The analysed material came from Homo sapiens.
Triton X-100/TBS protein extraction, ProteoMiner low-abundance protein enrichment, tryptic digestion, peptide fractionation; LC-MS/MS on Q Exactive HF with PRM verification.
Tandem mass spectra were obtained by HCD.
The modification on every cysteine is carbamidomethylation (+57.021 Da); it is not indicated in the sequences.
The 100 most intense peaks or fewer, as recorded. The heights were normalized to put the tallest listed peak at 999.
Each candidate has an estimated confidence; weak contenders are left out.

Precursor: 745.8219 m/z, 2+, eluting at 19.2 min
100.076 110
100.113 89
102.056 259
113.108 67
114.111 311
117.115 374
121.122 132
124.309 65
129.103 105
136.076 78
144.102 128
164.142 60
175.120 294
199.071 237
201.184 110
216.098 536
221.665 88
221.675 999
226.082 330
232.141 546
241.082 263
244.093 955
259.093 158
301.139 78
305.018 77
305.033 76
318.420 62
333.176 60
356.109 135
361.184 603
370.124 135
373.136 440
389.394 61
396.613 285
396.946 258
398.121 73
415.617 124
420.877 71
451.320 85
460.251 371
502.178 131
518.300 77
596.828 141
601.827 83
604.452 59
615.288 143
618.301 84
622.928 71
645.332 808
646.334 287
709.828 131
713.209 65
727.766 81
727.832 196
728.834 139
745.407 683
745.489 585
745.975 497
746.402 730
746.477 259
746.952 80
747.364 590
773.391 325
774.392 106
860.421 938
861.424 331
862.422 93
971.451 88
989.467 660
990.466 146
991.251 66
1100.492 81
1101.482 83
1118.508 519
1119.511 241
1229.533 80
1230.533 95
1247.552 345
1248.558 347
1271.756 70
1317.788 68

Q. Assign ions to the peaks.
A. [(244.093, "b2"), (860.421, "y8"), (645.332, "y6"), (989.467, "y9"), (361.184, "y3"), (232.141, "y2"), (216.098, "a2"), (1118.508, "y10"), (373.136, "b3"), (460.251, "y4"), (1248.558, "y11 M+1"), (1247.552, "y11"), (861.424, "y8 M+1"), (226.082, "b2-H2O"), (773.391, "y7"), (175.120, "y1"), (646.334, "y6 M+1"), (241.082, "int(EE-H2O)"), (102.056, "immonium E"), (1119.511, "y10 M+1"), (259.093, "int(EE)"), (990.466, "y9 M+1"), (356.109, "b3-NH3"), (502.178, "b4"), (774.392, "y7 M+1"), (1230.533, "y11-NH3"), (862.422, "y8 M+2"), (971.451, "y9-H2O"), (1101.482, "y10-NH3"), (1100.492, "y10-H2O"), (1229.533, "y11-H2O")]

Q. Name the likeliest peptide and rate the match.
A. NEEEESQGQVEGR
Match confidence: 99%
Alternatives: -

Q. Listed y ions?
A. y1, y2, y3, y4, y6, y7, y8, y9, y10 and y11.

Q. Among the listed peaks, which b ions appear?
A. b2, b3 and b4.

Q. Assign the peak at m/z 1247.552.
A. m/z 1247.552 represents y11, namely the last 11 residues (EEESQGQVEGR), charge 1+.

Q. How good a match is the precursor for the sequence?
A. With a calculated m/z of 745.8213, the error comes to +0.8 ppm.